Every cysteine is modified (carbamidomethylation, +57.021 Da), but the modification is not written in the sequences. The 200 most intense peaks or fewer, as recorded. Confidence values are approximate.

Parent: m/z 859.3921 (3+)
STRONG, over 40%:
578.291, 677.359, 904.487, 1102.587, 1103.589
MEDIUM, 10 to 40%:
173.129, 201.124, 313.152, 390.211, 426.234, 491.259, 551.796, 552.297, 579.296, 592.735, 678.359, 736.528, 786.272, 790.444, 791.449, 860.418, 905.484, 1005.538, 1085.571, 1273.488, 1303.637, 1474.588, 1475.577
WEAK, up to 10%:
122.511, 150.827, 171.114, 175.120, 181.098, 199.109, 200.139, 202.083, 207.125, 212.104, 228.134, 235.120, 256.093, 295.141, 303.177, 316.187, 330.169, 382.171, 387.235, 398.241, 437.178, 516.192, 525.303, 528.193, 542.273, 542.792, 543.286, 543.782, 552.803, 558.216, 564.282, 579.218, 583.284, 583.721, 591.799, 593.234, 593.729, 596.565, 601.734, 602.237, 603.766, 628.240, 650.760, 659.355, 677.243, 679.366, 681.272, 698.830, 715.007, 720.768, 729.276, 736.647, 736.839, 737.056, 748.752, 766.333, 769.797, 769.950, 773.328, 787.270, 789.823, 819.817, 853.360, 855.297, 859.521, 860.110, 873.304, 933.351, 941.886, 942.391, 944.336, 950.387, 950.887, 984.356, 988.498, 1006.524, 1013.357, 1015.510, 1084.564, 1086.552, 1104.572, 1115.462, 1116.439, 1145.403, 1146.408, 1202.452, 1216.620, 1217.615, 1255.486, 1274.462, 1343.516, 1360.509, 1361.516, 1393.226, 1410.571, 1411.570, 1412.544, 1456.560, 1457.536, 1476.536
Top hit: SLEPHSDSM(+15.99)DSASNPTNLVSTSQR 99%
Chemical formula: C102H166N32O44S
Monoisotopic mass: 2575.1456 Da
Mass error: +3.4 ppm
Bonds covered: 19 of 23
Source protein: Polycomb protein SCMH1 (SCMH1, Q96GD3)
Protein positions: 502-525
Matched peaks:
175.12	y1
303.18	y2
390.21	y3
491.26	y4
578.29	y5
677.36	y6
790.44	y7
904.49	y8
1005.54	y9
1102.59	y10
551.80	y10++
1216.62	y11
1303.64	y12
201.12	b2
330.17	b3
564.28	b5
766.33	b7
853.36	b8
558.22	b10++
1202.45	b11
601.73	b11++
1273.49	b12
1360.51	b13
1474.59	b14
950.39	b18++
659.36	y6-H2O
988.50	y9-NH3
1084.56	y10-H2O
1085.57	y10-NH3
542.79	y10-H2O++
543.29	y10-NH3++
592.74	b11-H2O++
1255.49	b12-H2O
628.24	b12-H2O++
1410.57	b14-CH4SO
1456.56	b14-H2O
1457.54	b14-NH3
729.28	b14-NH3++
941.89	b18-NH3++
173.13	a2
171.11	int PT-CO
181.10	int PT-H2O
199.11	int PT
200.14	int NL-CO
202.08	int SN
207.13	int PH-CO
212.10	int NP
228.13	int NL
235.12	int PH
295.14	int NPT-H2O
313.15	int NPT
426.23	int PTNL
437.18	int PHSD
525.30	int PTNLV
552.30	y10++ isotope
552.80	y10++ 2nd isotope
579.30	y5 isotope
593.23	b11-H2O++ isotope
602.24	b11++ isotope
678.36	y6 isotope
679.37	y6 2nd isotope
791.45	y7 isotope
905.48	y8 isotope
942.39	b18-NH3++ isotope
950.89	b18++ isotope
1103.59	y10 isotope
1217.62	y11 isotope
1361.52	b13 isotope
1411.57	b14-CH4SO isotope

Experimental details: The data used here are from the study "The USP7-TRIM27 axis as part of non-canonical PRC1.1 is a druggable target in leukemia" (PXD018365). In terms of species, the sample is from Homo sapiens. Conditions of this sample: strain: K562; genotype: expressing GFP-RING1B; treatment: vehicle (DMSO); extract: GFP-Trap pull-down. The digest was prepared with trypsin. MS2 spectra: HCD, acquired on Q Exactive.